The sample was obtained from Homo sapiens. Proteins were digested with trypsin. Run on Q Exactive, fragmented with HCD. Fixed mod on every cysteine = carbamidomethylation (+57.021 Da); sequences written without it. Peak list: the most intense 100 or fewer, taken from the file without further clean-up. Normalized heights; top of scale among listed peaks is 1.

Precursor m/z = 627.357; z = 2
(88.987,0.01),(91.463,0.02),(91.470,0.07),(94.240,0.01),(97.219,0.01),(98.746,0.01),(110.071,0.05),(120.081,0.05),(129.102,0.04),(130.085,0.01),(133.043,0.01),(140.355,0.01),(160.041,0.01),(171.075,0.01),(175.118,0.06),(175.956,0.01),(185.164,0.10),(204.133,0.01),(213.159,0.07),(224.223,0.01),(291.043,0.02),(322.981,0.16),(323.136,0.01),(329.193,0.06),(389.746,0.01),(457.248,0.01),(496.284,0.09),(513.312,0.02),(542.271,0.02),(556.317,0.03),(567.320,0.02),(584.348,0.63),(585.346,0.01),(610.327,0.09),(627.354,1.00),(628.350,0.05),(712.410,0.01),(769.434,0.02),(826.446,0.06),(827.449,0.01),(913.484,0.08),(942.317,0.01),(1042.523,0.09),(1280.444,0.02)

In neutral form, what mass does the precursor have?
It is 1252.699 Da, since (m/z − 1.00728) × 2 gives that value.

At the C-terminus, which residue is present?
Residue: arginine (R).

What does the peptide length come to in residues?
Length: 13 residues.

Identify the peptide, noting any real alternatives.
LVQSGGGVVQPGR - very likely

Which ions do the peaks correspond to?
627.354 → p++
185.164 → a2
913.484 → y10
213.159 → b2
826.446 → y9
175.118 → y1
329.193 → y3
556.317 → y5
769.434 → y8
457.248 → y4
827.449 → y9 M+1
712.410 → y7

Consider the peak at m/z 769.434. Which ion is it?
The peak at m/z 769.434 is y8: the last 8 residues (GGVVQPGR), charge 1+.

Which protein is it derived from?
Immunoglobulin gamma-1 heavy chain (P0DOX5), residues 4 to 16.